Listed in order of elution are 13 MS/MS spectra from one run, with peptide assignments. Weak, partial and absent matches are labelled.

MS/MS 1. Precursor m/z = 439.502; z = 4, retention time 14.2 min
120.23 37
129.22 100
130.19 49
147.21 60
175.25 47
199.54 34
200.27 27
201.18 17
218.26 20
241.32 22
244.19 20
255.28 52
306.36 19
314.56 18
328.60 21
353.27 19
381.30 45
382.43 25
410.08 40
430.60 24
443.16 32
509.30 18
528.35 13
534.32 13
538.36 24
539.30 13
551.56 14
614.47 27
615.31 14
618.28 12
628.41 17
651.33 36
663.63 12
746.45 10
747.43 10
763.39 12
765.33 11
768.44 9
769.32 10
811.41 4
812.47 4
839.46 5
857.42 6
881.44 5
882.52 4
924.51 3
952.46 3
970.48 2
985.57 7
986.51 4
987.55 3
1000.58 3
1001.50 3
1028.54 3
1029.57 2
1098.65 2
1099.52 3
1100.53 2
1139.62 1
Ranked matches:
1. RSHQFLSNTRVPIAK via the M+1 peak, confident
PTMs: none
Cleavages seen: 10 of 14
Measured neutral mass: 1753.979 Da (M+1 peak)
Peak identities:
y1 147.21
y2 218.26
y9 985.57
y10 1098.65
b2 244.19
b3 381.30
b4 509.30
b4++ 255.28
b8 970.48
b10+++ 410.08
b11+++ 443.16
y2-H2O 200.27
b7-NH3 839.46
b8-H2O 952.46
a3 353.27
a5 628.41
a1 or y1-H2O 129.22
b10++ or y11-H2O++ 614.47
imm(F) 120.23
y9 iso1 986.51

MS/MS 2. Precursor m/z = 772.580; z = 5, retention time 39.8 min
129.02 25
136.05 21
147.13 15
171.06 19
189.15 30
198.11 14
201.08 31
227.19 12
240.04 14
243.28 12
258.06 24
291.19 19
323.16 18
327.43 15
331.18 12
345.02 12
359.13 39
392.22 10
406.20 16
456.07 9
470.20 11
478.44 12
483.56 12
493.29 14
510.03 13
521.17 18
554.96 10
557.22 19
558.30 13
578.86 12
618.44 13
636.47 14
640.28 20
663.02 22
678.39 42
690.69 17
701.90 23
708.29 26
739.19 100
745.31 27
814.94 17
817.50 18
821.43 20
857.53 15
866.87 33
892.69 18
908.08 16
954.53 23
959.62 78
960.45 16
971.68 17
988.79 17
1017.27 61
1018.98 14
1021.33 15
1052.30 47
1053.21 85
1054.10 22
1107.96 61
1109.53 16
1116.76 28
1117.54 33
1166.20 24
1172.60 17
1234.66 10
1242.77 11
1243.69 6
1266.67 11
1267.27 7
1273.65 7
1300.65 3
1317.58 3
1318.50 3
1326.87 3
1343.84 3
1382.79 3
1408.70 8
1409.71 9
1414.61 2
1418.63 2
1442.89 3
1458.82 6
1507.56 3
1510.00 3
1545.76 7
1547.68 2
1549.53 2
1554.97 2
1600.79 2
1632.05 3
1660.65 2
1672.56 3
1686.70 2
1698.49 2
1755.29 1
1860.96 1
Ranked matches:
1. TSSTPTPPQSTVGSAEVQAN[+0.9840]GESVHHVTVVVRPDDGSK, probable
PTMs: deamidation on N20
Cleavages seen: 18 of 37
Measured neutral mass: 3857.864 Da
Peak identities:
y1 147.13
y3 291.19
y4 406.20
y5 521.17
y6 618.44
y11 1172.60
y12++ 636.47
y13 1408.70
y16++ 866.87
y17 1860.96
y19++ 1017.27
y19+++ 678.39
y20++ 1052.30
y21++ 1116.76
y22++ 1166.20
y26+++ 892.69
b2 189.15
b20++ 971.68
b23++ 1107.96
y1-H2O 129.02
y9-H2O 954.53
b2-H2O 171.06
b3-H2O 258.06
b4-H2O 359.13
b5-H2O 456.07
b6-H2O 557.22
b15-NH3 1382.79
y18++ or y28+++ 959.62

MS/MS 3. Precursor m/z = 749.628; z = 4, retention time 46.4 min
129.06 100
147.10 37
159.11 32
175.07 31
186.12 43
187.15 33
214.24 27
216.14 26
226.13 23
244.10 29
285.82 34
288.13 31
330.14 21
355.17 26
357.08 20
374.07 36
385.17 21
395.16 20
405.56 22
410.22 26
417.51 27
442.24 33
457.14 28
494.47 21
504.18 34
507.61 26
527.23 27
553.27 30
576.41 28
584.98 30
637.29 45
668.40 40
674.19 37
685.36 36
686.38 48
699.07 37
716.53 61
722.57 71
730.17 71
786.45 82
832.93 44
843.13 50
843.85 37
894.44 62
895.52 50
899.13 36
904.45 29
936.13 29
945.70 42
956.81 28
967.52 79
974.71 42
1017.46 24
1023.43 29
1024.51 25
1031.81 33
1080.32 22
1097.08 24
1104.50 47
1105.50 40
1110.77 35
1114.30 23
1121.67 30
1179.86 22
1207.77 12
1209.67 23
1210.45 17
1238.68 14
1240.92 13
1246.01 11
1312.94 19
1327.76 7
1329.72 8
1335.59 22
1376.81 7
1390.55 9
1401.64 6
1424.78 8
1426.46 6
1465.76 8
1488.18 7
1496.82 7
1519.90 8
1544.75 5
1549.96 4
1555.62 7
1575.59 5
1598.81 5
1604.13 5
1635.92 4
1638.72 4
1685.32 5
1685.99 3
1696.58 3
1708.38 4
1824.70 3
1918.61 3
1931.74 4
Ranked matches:
1. GEGKSASGPELPPEYLTSPLSQ[+0.9840]QAQTPPK, possible
2. GEGKSASGPELPPEYLTSPLSQQ[+0.9840]AQTPPK, unlikely
3. GEGKSASGPELPPEYLTSPLSQQAQ[+0.9840]TPPK, unlikely
The doubt is over which residue is modified.
Measured neutral mass: 2994.483 Da
Peak identities (first sequence):
y1 147.10
y4 442.24
y5++ 285.82
y7++ 385.17
y14 1496.82
y25++ 1312.94
b8 674.19
b11++ 507.61
b12 1110.77
b13 1207.77
b22++ 1114.30
y1-H2O 129.06
y5-NH3 553.27
b4-NH3 355.17
a2 159.11
a3 216.14
y2-H2O or b3-H2O 226.13
y2 or b3 244.10

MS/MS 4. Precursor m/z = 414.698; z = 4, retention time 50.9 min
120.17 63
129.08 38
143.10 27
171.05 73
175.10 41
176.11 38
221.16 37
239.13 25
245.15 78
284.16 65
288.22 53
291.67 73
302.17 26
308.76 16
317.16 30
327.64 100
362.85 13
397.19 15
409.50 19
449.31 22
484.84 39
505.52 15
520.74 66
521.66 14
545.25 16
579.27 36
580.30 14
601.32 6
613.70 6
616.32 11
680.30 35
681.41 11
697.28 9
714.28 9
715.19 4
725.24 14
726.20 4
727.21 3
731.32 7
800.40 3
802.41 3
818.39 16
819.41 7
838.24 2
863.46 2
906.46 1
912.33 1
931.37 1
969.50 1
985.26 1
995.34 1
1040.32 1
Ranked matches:
1. AAPNFDALSDAEKLR with a calcium ion in place of two protons (+37.947 Da) (unlocalised), probable
Measured neutral mass: 1654.763 Da
Peak identities:
y1 175.10
y2 288.22
y4 545.25
y5 616.32
y5++ 308.76
y6 731.32
y7 818.39
y13+++ 505.52
b2 143.10
b6++ 327.64
b7 725.24
b8 838.24
b10 1040.32
b10++ 520.74
y6-NH3 714.28
y7-H2O 800.40
a7 697.28
imm(F) 120.17
y6-NH3 iso1 715.19
b7 iso1 726.20
y7 iso1 819.41

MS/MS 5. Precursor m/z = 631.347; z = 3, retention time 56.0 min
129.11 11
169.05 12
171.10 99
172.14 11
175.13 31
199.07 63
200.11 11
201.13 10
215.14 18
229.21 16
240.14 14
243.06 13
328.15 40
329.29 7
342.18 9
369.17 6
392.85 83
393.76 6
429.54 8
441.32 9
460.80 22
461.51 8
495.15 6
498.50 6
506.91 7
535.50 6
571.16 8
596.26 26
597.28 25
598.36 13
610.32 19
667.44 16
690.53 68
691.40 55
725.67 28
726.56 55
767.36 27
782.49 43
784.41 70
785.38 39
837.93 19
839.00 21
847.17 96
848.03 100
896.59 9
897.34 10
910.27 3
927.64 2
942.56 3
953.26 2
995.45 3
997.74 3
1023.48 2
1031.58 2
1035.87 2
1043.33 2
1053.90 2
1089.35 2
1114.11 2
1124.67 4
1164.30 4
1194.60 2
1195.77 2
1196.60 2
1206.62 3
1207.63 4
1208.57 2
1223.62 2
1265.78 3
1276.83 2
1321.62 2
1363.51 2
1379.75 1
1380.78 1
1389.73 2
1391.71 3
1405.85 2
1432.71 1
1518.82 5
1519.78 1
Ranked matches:
1. VVEIAPAAQ[+0.9840]LDPQLRDR, likely
2. VVEIAPAAQLDPQLRDR via the M+1 peak, unlikely
The 1 Da shift has two readings: isotope or deamidation.
Measured neutral mass: 1891.019 Da
Peak identities (first sequence):
y1 175.13
y6 784.41
y6++ 392.85
y8++ 506.91
y9++ 571.16
y12++ 690.53
y13++ 726.56
y15++ 847.17
y16++ 897.34
b2 199.07
b3 328.15
b4 441.32
b13++ 667.44
y6-NH3 767.36
y8-NH3 995.45
y10-H2O 1194.60
a2 171.10
y6 iso1 785.38

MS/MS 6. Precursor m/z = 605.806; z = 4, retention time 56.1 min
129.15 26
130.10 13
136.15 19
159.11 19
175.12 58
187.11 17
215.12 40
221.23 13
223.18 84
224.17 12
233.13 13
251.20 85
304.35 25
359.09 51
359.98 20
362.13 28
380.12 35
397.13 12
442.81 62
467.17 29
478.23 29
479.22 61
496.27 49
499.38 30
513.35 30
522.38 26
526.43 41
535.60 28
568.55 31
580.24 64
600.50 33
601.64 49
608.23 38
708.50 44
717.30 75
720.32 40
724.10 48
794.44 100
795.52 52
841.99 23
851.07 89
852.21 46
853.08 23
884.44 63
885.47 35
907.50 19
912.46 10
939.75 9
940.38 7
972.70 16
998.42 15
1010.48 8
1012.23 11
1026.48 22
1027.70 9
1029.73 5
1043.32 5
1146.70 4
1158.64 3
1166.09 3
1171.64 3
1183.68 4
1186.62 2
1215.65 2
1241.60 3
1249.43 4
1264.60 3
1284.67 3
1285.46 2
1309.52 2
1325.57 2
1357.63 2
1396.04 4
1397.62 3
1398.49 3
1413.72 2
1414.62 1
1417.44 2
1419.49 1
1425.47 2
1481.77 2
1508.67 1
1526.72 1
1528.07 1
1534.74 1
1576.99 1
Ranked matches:
1. HIEVQILGDKYGNVVHLYER and a calcium ion in place of two protons (+37.947 Da), position not fixed by the fragments, probable
Measured neutral mass: 2419.195 Da
Peak identities:
y1 175.12
y3 467.17
y4 580.24
y5 717.30
y5++ 359.09
y13++ 794.44
y14++ 851.07
y15++ 907.50
y18+++ 724.10
b2 251.20
b3 380.12
b4 479.22
b5++ 304.35
b6 720.32
b9 1043.32
b9++ 522.38
b10 1171.64
b14+++ 535.60
b15+++ 568.55
y14-H2O++ 841.99
b2-H2O 233.13
b3-H2O 362.13
b9-NH3 1026.48
b9-H2O++ 513.35
a2 223.18
precursor-H2O++++ 601.64
imm(Y) 136.15

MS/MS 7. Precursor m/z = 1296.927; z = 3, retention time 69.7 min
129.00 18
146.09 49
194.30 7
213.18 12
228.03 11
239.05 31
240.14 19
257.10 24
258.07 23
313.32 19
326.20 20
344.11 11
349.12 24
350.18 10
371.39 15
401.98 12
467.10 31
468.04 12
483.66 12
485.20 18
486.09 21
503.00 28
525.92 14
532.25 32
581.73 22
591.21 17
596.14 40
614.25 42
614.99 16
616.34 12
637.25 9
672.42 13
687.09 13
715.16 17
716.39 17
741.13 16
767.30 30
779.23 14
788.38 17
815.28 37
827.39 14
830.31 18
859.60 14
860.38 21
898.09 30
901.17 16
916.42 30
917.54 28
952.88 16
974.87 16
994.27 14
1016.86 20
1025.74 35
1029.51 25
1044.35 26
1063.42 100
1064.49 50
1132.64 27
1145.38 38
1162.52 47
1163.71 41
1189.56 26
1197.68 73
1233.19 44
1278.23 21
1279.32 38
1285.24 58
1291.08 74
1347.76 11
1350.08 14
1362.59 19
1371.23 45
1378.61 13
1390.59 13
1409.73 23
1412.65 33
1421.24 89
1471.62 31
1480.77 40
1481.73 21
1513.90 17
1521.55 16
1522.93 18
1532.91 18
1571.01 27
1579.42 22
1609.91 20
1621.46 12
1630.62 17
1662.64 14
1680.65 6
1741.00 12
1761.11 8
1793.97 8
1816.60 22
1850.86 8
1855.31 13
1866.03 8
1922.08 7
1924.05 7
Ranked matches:
1. QQSGTETDTVTFEASQQ[+0.9840]QQNFGEALVFTNSQHSSR, unlikely
2. QQSGTETDTVTFEASQQQ[+0.9840]QNFGEALVFTNSQHSSR, unlikely
3. QQSGTETDTVTFEASQ[+0.9840]QQQNFGEALVFTNSQHSSR, unlikely
4. QQSGTETDTVTFEASQQQQN[+0.9840]FGEALVFTNSQHSSR, unlikely
The doubt is over which residue is modified.
Measured neutral mass: 3887.759 Da
Peak identities (first sequence):
y3 349.12
y4 486.09
y5 614.25
y7 815.28
y8 916.42
y9 1063.42
y9++ 532.25
y10 1162.52
y10++ 581.73
y14 1532.91
y16 1793.97
y17 1922.08
y18++ 1025.74
y21++ 1197.68
y22++ 1233.19
y24++ 1371.23
y26++ 1471.62
y27++ 1521.55
y28++ 1579.42
y33++ 1816.60
b2 257.10
b3 344.11
y15-NH3 1662.64
b2-H2O 239.05
b3-H2O 326.20
b5-NH3 485.20
b7-NH3 715.16
b8-NH3 830.31
b10-H2O 1029.51
precursor-H2O+++ 1291.08
y9 iso1 1064.49
y10 iso1 1163.71

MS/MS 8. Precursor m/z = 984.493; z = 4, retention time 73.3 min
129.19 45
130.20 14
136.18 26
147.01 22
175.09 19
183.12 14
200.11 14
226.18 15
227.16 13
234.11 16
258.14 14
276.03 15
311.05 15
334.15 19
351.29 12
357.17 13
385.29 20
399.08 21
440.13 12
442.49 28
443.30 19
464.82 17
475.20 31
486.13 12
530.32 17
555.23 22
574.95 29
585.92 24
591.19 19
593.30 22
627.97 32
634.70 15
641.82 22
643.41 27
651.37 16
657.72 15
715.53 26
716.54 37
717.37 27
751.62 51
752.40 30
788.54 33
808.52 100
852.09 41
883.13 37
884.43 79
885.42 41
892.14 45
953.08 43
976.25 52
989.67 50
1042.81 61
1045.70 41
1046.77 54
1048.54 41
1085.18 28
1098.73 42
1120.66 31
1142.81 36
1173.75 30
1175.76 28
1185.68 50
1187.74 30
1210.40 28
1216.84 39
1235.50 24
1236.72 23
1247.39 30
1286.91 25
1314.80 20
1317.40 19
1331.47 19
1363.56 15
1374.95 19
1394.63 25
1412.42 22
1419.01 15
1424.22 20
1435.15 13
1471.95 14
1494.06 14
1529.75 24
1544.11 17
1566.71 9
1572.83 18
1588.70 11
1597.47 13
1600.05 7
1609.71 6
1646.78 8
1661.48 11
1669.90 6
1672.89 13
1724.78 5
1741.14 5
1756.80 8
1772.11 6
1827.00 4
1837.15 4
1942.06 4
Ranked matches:
1. AKGPFTTDSHQNFALSFQLTDVNTGASLTPHQTFVR via the M+1 peak, likely
2. AKGPFTTDSHQNFALSFQLTDVNTGASLTPHQ[+0.9840]TFVR, unlikely
The 1 Da shift has two readings: isotope or deamidation.
Measured neutral mass: 3933.943 Da (M+1 peak)
Peak identities (first sequence):
y1 175.09
y7 884.43
y9 1098.73
y10 1185.68
y10++ 593.30
y12++ 657.72
y22++ 1216.84
b2 200.11
b3++ 129.19
b11++ 585.92
b13++ 716.54
b15++ 808.52
b16++ 852.09
b18++ 989.67
b27++ 1419.01
y15-H2O 1609.71
y16-H2O 1724.78
y17-NH3 1827.00
b2-NH3 183.12
b10 or y19++ 1042.81
y7 iso1 885.42

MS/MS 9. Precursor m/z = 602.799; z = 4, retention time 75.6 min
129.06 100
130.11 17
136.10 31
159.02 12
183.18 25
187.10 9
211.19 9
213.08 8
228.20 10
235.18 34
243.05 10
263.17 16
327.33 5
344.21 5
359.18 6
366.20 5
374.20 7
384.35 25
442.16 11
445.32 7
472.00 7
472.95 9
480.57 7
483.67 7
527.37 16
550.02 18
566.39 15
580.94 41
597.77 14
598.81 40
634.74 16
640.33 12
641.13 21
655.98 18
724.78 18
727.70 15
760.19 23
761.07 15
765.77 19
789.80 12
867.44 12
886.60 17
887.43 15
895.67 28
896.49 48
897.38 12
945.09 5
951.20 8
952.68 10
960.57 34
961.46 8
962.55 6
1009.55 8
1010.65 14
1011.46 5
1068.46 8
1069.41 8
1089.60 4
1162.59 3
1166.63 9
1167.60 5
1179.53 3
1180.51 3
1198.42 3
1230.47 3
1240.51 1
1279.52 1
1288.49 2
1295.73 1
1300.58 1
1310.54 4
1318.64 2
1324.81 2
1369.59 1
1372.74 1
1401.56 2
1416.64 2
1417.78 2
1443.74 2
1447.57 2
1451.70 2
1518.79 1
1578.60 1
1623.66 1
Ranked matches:
1. KVYVKPDMHLEGEDLLLEIE + a calcium ion in place of two protons (+37.947 Da) (site open), probable
Measured neutral mass: 2407.167 Da
Peak identities:
y9 1068.46
y11 1310.54
y12 1447.57
y12++ 724.78
y13 1578.60
y13++ 789.80
y15++ 895.67
y16+++ 640.33
y17++ 1009.55
y18+++ 727.70
b2 228.20
b9++ 550.02
y2-H2O 243.05
y10-H2O 1179.53
y16-H2O++ 951.20
b2-NH3 211.19
b3-NH3 374.20
imm(Y) 136.10

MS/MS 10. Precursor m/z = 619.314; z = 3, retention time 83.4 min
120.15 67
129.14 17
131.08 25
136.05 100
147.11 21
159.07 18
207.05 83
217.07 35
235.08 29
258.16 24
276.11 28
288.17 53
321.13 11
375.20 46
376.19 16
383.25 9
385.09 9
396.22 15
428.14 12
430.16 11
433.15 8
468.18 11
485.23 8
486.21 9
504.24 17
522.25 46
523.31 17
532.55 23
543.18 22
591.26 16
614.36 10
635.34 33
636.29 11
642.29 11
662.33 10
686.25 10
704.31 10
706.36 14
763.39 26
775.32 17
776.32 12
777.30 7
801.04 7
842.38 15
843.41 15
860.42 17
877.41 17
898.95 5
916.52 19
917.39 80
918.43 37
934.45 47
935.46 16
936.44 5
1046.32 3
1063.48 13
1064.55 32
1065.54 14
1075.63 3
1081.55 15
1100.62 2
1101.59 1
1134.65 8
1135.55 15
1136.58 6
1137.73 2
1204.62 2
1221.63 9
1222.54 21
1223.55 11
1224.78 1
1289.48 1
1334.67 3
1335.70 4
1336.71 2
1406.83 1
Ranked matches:
1. AYS[-18.0106]EALSAFGNGALFVEK, possible
2. AYSE[-18.0106]ALSAFGNGALFVEK, unlikely
The doubt is over which residue is modified.
Measured neutral mass: 1854.920 Da
Peak identities (first sequence):
y1 147.11
y2 276.11
y3 375.20
y4 522.25
y5 635.34
y6 706.36
y7 763.39
y8 877.41
y9 934.45
y9++ 468.18
y10 1081.55
b2 235.08
b4 433.15
b7 704.31
b8 775.32
y1-H2O 129.14
y2-H2O 258.16
y8-NH3 860.42
y9-NH3 917.39
y10-H2O 1063.48
y11-H2O 1134.65
y11-NH3 1135.55
y12-NH3 1222.54
y13-NH3 1335.70
b5-H2O 486.21
b7-H2O 686.25
b13-NH3 1204.62
a2 207.05
b2-H2O or b4++ 217.07
b5 or y4-H2O 504.24
b13 or y12-H2O 1221.63
imm(F) 120.15
imm(Y) 136.05
y3 iso1 376.19
y4 iso1 523.31
y5 iso1 636.29
y9-NH3 iso1 918.43
y9 iso1 935.46
y11-NH3 iso1 1136.58
y12-NH3 iso1 1223.55
y13-NH3 iso1 1336.71

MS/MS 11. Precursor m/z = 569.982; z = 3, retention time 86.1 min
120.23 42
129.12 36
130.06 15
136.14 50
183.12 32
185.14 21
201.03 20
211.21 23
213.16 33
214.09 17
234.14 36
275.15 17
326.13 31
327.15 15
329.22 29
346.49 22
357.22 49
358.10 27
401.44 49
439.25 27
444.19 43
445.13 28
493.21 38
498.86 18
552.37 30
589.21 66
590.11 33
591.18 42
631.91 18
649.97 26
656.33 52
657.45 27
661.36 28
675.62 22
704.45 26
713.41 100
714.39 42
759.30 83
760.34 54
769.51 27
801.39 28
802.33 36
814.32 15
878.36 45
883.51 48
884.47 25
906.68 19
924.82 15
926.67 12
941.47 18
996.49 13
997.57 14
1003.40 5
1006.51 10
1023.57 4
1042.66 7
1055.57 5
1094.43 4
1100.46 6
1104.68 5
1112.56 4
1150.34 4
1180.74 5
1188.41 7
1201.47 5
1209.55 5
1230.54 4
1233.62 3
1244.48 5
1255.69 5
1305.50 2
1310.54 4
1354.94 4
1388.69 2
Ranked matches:
1. RGYPDIGFPLFPLSK via the M+1 peak, confident
PTMs: none
Cleavages seen: 8 of 14
Measured neutral mass: 1706.924 Da (M+1 peak)
Peak identities:
y2 234.14
y4 444.19
y5 591.18
y6 704.45
y7 801.39
y7++ 401.44
y11 1233.62
b5 589.21
b7 759.30
b9 1003.40
y3-H2O 329.22
b9-H2O++ 493.21
a1 or y1-H2O 129.12
imm(Y) 136.14
b5 iso1 590.11

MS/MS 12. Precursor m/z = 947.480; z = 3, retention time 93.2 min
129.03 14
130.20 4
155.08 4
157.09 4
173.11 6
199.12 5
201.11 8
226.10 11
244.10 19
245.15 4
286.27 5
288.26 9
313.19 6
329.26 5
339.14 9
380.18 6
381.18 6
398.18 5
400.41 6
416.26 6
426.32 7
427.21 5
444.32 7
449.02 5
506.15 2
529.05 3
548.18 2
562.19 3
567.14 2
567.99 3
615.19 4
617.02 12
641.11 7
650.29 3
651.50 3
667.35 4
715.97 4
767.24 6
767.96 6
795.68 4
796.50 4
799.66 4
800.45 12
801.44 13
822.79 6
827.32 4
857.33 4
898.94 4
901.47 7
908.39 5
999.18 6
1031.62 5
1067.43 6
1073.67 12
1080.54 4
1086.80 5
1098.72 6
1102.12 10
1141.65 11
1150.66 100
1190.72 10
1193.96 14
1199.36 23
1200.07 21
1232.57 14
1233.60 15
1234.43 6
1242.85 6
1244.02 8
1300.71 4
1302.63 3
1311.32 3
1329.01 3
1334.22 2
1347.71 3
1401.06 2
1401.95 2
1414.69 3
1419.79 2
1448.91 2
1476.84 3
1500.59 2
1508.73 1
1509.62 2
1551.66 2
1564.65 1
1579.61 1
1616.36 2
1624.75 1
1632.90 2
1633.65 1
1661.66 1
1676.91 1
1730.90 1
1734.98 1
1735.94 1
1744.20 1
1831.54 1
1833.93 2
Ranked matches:
1. GVSLSPGPGASVTSMLS[+79.9663]PSFTPTSVIRK, probable
PTMs: phosphorylation on S17
Cleavages seen: 11 of 27
Measured neutral mass: 2839.418 Da
Peak identities:
y3 416.26
y7 800.45
y8 901.47
y11 1232.57
y11++ 617.02
y15 1730.90
y20++ 1073.67
y22++ 1150.66
y23++ 1199.36
b2 157.09
b3 244.10
b5 444.32
b27++ 1347.71
y9-NH3 1031.62
y12-H3PO4++ 651.50
y13-H3PO4 1414.69
y15-H3PO4 1632.90
y22-H2O++ 1141.65
y24-H3PO4++ 1193.96
y24-H2O++ 1233.60
b3-H2O 226.10
b4-H2O 339.14
a2 or y1-H2O 129.03

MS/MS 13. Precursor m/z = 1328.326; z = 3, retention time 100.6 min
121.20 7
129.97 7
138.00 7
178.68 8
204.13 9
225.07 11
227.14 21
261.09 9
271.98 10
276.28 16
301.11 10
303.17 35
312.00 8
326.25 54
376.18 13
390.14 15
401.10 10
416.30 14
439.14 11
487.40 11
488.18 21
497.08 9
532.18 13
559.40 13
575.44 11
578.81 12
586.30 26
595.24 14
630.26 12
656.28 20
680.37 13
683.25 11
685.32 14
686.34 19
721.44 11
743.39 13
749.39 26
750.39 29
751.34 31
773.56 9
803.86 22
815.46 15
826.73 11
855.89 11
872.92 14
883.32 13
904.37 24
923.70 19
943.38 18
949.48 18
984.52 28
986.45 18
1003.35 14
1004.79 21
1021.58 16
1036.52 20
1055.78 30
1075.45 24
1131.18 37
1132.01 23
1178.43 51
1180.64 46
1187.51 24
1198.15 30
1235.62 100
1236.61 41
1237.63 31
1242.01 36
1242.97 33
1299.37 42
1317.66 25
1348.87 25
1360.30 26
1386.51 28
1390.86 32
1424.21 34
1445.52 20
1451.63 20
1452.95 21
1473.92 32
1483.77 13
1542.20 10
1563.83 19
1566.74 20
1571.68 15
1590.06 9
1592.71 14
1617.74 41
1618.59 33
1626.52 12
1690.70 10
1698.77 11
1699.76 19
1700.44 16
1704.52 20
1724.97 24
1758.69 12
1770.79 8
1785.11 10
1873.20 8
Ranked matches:
1. FLPEVYPDGFKGHTLSCEEQNELIGSAASIYVALQR via the M+1 peak, possible
2. FLPEVYPDGFKGHTLSCEEQN[+0.9840]ELIGSAASIYVALQR, unlikely
3. FLPEVYPDGFKGHTLSCEEQNELIGSAASIYVALQ[+0.9840]R, unlikely
4. FLPEVYPDGFKGHTLSCEEQ[+0.9840]NELIGSAASIYVALQR, unlikely
The 1 Da shift has two readings: isotope or deamidation.
Measured neutral mass: 3981.956 Da (M+1 peak)
Peak identities (first sequence):
y2 303.17
y3 416.30
y8 949.48
y11 1178.43
y12 1235.62
y13 1348.87
b2 261.09
b19++ 1075.45
b23++ 1317.66
y27-H2O++ 1473.92
b8-H2O 943.38
b14-NH3 1571.68
b16-H2O 1770.79
b21-H2O++ 1187.51
y5 or b5 586.30
y6 or b6 749.39
y30++ or b30++ 1617.74
b31++ or y31++ 1698.77
y12 iso1 1236.61

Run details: Sample species: Xenopus laevis. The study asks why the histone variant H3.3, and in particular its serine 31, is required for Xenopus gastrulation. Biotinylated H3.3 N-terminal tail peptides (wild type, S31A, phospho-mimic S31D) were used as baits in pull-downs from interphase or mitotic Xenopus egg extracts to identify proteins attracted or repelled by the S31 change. The sample: material: egg extract; extract: biotinylated H3.3 N-terminal tail peptide pull-down, streptavidin beads. Digest: trypsin. Instrument and fragmentation method: Orbitrap Fusion, HCD. The fragment scans are low resolution (about ±0.5 m/z).